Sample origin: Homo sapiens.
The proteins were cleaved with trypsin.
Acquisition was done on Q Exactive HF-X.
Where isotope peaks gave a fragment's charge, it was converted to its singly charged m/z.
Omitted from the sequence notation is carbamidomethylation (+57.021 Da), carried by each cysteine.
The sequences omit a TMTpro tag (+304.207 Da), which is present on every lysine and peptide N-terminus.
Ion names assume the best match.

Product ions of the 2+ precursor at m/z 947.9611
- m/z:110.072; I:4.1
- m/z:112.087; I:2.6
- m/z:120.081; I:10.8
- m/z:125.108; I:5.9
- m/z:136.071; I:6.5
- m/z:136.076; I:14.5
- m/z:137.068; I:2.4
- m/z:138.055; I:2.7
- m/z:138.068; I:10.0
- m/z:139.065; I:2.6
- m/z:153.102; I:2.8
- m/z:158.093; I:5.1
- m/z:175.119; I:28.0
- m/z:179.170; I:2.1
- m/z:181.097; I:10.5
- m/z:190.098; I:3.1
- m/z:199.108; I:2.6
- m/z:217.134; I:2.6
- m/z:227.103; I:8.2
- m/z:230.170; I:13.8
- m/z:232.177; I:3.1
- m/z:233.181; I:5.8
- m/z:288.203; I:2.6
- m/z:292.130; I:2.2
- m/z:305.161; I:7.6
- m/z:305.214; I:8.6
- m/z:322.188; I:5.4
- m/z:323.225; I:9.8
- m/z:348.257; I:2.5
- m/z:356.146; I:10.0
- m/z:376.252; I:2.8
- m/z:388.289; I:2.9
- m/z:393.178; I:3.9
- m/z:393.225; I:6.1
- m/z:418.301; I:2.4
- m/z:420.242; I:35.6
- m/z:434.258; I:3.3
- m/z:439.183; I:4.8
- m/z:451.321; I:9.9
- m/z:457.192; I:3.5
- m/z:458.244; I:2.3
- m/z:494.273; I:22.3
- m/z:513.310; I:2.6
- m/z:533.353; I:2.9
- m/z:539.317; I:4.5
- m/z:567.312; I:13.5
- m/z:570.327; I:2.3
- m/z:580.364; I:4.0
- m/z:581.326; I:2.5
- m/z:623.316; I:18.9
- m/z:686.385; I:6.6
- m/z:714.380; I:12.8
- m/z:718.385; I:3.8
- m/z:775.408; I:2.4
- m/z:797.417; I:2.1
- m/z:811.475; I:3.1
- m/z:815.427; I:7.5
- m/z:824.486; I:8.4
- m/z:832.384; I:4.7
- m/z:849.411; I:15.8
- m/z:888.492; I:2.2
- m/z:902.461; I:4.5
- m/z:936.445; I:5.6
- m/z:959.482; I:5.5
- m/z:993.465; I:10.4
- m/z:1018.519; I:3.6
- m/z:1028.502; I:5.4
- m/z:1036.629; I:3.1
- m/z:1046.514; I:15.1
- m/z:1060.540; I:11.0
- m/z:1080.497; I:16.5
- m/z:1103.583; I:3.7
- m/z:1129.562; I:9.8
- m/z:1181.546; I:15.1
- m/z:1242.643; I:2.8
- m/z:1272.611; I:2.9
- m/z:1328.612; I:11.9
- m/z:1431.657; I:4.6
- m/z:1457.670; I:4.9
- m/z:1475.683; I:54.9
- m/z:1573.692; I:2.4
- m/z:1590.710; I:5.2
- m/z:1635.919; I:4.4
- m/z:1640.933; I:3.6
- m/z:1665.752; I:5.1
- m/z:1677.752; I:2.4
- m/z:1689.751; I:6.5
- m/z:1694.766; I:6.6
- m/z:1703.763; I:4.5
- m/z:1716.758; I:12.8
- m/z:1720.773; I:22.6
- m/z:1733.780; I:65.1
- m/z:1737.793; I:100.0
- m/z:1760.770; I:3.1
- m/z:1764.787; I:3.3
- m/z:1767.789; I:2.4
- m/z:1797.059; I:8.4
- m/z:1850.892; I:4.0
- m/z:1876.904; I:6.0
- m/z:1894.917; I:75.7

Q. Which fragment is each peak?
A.
ion	m/z
prec	1894.917
y13	1475.683
b1	420.242
y1	175.119
y4	494.273
y5	623.316
y10	1080.497
y7	849.411
y11	1181.546
b7	1046.514
b2	567.312
b3	714.380
y12	1328.612
F immonium	120.081
y9	993.465
internal-PEE	356.146
cleaved tag	305.214
internal-PE	227.103
y2-17	305.161
b4	815.427
a3	686.385
y3	393.225
y8	936.445
b6	959.482
b7-18	1028.502
y2	322.188
y1-17	158.093
y13-18	1457.670
y7-17	832.384
b5	902.461
a2	539.317
internal-FTSG	393.178
a7	1018.519
internal-PEET	457.192
b9	1272.611
R-17 immonium	112.087
internal-PE-28	199.108
b4-18	797.417

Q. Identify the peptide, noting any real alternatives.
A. DFFTSGSPEETAFR, 0.99